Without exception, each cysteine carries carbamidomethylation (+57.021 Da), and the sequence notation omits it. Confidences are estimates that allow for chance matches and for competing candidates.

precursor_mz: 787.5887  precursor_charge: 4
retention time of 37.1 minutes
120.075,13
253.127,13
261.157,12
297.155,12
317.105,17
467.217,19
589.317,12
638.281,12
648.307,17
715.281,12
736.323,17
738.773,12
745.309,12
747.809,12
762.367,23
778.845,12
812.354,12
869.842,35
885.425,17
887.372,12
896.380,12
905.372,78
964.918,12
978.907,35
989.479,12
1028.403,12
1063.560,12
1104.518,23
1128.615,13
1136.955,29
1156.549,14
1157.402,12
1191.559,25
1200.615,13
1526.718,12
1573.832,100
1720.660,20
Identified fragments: [(905.37, "b(16)(2+)"), (869.84, "b(15)(2+)"), (978.91, "b(17)(2+)"), (1136.96, "b(20)(2+)"), (1191.56, "y(11)"), (1104.52, "y(10)"), (762.37, "y(7)"), (1720.66, "b(15)-H2O"), (467.22, "b(4)"), (648.31, "y(6)"), (638.28, "b(6)"), (747.81, "b(13)(2+)"), (989.48, "y(9)")]
Call: HSLEGNPRDEEDDEDAFSDNINAATEEK - 0.90
Elemental formula: C127H191N37O57; Calculated mass: 3146.3185 Da; Mass error: +2.3 ppm; Share of listed intensity explained: 46%; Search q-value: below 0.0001; Order not shown by the fragments: H1-E4, G5-N6, P7-D13, E14-D15, A23-K28

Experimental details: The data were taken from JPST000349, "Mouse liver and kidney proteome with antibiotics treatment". The origin of the sample is Mus musculus. The study asks how dysbiosis (altered gut flora, for example after antibiotic treatment) changes protein levels in mouse liver and kidney, focusing on drug-metabolizing enzymes and transporters relevant to pharmacokinetics. The sample: material: liver. Proteolytic enzyme: trypsin. Recorded on TripleTOF 5600.